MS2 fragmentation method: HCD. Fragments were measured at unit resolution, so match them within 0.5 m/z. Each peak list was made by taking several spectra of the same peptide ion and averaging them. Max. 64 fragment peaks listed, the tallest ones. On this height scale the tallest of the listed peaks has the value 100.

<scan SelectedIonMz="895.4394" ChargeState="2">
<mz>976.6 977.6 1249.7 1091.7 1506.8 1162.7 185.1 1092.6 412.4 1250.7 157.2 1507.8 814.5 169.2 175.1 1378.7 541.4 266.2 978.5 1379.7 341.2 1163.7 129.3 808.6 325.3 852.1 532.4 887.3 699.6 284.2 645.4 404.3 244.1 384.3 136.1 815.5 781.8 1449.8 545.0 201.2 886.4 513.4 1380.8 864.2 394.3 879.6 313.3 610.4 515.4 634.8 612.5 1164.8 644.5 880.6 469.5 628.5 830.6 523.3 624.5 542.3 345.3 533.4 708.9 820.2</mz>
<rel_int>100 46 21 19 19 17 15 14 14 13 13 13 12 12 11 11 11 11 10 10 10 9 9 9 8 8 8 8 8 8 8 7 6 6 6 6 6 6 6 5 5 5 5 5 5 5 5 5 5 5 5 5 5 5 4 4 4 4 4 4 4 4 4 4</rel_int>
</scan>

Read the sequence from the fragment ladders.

The neutral mass of the precursor (m/z 895.4394, 2+) is 1788.864 Da.

y ladder, starting at 19.018 for water plus a proton, read from the C-terminus:
y1 175.1: +156.1 = R
y ion 404.3: +229.2 = tentatively D + N, or K/Q + T, order unknown
y ion 532.4: +128.1 = K/Q
y ion 645.4: +113.0 = L/I
y ion 808.6: +163.2 = Y
y ion 879.6: +71.0 = A
y ion 976.6: +97.0 = P
y ion 1091.7: +115.1 = D
y ion 1162.7: +71.0 = A
y ion 1249.7: +87.0 = S
y ion 1378.7: +129.0 = E
y ion 1449.8: +71.1 = A
y ion 1506.8: +57.0 = G
Subtracting the last y ion from MH+: 283.1 = tentatively P + W, order unknown

The b ions, taken from the N-terminus, build up from a proton (1.007):
b2 185.1: +184.1 = tentatively A + L/I, or P + S, order unknown
b3 284.2: +99.1 = V
b4 341.2: +57.0 = G
b5 412.4: +71.2 = A
b6 541.4: +129.0 = E
b8 699.6: +158.2 = tentatively A + S, or G + T, order unknown
b9 814.5: +114.9 = D

Together the steps give <184.1>VGAESADPAYL(K/Q)<229.2>R, with each open stretch written as its mass. L is written for L/I.

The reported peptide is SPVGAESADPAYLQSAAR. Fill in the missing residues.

- SP: calculated 184.085, observed 184.1
- SAA: calculated 229.106, observed 229.2
The peptide's calculated mass is 1788.864 Da.

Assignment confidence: 99%
Assignments:
- Imm-Y, 136.1
- a2 or y1-H2O, 157.2
- y1, 175.1
- b2, 185.1
- b3-H2O, 266.2
- b3, 284.2
- a4, 313.3
- b4, 341.2
- a5, 384.3
- b5-H2O, 394.3
- y4, 404.3
- b5, 412.4
- a6, 513.4
- y5-NH3, 515.4
- b6-H2O, 523.3
- y5, 532.4
- b6, 541.4
- b6 isotope, 542.3
- b7-H2O, 610.4
- y6, 645.4
- b8, 699.6
- y7, 808.6
- b9, 814.5
- b9 isotope, 815.5
- y17++, 852.1
- y8, 879.6
- p-NH3++, 887.3
- y9, 976.6
- y9 isotope, 977.6
- y10, 1091.7
- y10 isotope, 1092.6
- y11, 1162.7
- y11 isotope, 1163.7
- y12, 1249.7
- y12 isotope, 1250.7
- y13, 1378.7
- y13 isotope, 1379.7
- y14, 1449.8
- y15, 1506.8
- y15 isotope, 1507.8